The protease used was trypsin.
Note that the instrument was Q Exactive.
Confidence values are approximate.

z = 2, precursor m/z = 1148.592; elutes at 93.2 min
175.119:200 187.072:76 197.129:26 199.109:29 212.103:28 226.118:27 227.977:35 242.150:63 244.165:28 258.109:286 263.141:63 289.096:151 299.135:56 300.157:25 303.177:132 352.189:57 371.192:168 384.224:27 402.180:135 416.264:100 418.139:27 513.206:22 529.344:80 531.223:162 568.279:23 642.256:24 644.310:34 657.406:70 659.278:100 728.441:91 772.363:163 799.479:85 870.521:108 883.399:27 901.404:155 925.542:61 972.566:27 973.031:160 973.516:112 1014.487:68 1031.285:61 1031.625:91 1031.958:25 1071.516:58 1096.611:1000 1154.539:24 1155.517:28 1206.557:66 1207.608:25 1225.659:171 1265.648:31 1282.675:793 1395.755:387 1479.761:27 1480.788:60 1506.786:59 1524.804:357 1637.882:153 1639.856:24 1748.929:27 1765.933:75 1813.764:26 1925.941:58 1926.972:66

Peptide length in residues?
Residues: 21.

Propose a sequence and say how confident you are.
DAALC[Carbamidomethyl]QLELGEPEAAAQLLQR - 0.90

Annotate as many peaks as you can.
1096.611 -> y10 | 1282.675 -> y12 | 1395.755 -> y13 | 1524.804 -> y14 | 258.109 -> b3 | 175.119 -> y1 | 1225.659 -> y11 | 371.192 -> b4 | 772.363 -> b7 | 531.223 -> b5 | 901.404 -> b8 | 1637.882 -> y15 | 289.096 -> int. C[Carbamidomethyl]Q | 402.180 -> int. LC[Carbamidomethyl]Q | 303.177 -> y2 | 870.521 -> y8 | 659.278 -> b6 | 416.264 -> y3 | 728.441 -> y6 | 799.479 -> y7 | 529.344 -> y4 | 187.072 -> b2 | 1765.933 -> y16 | 657.406 -> y5 | 1014.487 -> b9 | 242.150 -> int. QL | 1506.786 -> y14-H2O | 1071.516 -> b10 | 1265.648 -> y12-NH3 | 883.399 -> b8-H2O | 1748.929 -> y16-NH3 | 384.224 -> int. AAQL | 300.157 -> int. ELG | 642.256 -> b6-NH3 | 513.206 -> b5-H2O

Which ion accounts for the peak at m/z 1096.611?
The peak at m/z 1096.611 is y10: the last 10 residues (PEAAAQLLQR), charge 1+.

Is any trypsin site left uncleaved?
No missed cleavages.